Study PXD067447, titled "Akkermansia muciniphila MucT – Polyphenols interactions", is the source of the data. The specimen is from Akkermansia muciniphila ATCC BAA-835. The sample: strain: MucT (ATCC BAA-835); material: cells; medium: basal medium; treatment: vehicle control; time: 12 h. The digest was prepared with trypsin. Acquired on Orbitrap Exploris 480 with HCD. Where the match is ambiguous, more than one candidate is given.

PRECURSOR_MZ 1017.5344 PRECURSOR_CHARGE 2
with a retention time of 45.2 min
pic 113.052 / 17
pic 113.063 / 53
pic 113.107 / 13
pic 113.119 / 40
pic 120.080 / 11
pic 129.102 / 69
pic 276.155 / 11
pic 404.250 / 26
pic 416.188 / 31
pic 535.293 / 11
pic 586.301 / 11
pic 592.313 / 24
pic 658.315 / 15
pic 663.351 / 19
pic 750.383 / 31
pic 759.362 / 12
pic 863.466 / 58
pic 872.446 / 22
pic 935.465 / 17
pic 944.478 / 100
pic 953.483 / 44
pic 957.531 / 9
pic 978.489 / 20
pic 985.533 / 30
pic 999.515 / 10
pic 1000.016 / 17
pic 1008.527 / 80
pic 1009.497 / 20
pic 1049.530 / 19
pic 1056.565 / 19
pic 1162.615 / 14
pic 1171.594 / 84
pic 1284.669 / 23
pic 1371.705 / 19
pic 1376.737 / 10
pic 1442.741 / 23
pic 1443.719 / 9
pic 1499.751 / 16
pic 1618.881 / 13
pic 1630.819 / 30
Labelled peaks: 129.102 y1-H2O+ | 276.155 y2+ | 404.250 y3+ | 416.188 b4+ | 535.293 y4+ | 586.301 b11++ | 592.313 y5+ | 658.315 b6+ | 663.351 y6+ | 750.383 y7+ | 759.362 b7+ | 863.466 y8+ | 872.446 b8+ | 935.465 b18-H2O++ | 944.478 b18++ | 957.531 a9+ | 978.489 y9+ | 985.533 b9+ | 1008.527 parent-H2O++ | 1049.530 y10+ | 1056.565 b10+ | 1162.615 y11+ | 1171.594 b11+ | 1284.669 b12+ | 1371.705 b13+ | 1376.737 y13+ | 1442.741 b14+ | 1499.751 b15+ | 1618.881 y15+ | 1630.819 b16+
Sequence: SRGDLETLLADLSAGMKEK
Reliability: 0.99
Monoisotopic mass: 2033.0463 Da | Precursor mass error: +3.9 ppm | Share of listed intensity explained: 79% | Cleavages seen: 14 of 18 | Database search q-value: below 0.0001 | Taxon: Akkermansia muciniphila | Precursor neutral mass: 2033.054 Da